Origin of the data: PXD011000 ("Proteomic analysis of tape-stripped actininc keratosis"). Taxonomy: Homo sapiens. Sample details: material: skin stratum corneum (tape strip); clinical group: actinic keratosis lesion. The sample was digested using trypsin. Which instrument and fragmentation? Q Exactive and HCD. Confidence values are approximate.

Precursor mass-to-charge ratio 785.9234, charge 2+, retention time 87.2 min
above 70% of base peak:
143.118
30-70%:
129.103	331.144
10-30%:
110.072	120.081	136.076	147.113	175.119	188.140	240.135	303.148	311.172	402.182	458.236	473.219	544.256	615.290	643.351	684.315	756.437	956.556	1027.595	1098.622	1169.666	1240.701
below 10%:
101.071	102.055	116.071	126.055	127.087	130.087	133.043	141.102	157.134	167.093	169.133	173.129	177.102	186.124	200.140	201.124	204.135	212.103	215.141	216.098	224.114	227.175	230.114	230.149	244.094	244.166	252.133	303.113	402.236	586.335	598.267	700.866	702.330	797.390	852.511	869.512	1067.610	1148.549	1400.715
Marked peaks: a1 (143.118); b2 (331.144); b4 (473.219); y1 (175.119); y4 (458.236); b3 (402.182); y10 (1027.595); y13 (1240.701); y9 (956.556); y7 (756.437); y11 (1098.622); y12 (1169.666); y6 (643.351); b5 (544.256); a2 (303.148); b7-H2O (684.315); b6 (615.290); internal SI (201.124); y8 (869.512); y14 (1400.715); internal C[+57.0215]AA (303.113); internal SI-CO (173.129); b8-H2O (797.390); imm(C(cam)) (133.043); internal AAS (230.114); y8-NH3 (852.511); y14++ (700.866); internal IL (227.175); y5 (586.335); b7 (702.330); internal AAS-H2O (212.103); internal GK (186.124)
Peptide call: [+57.0215]-LC[+57.0215]AAAASILGKPADR [0.85]
Calculated mass: 1569.8297 Da; Precursor error: +1.6 ppm; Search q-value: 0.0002; Measured neutral mass: 1569.832 Da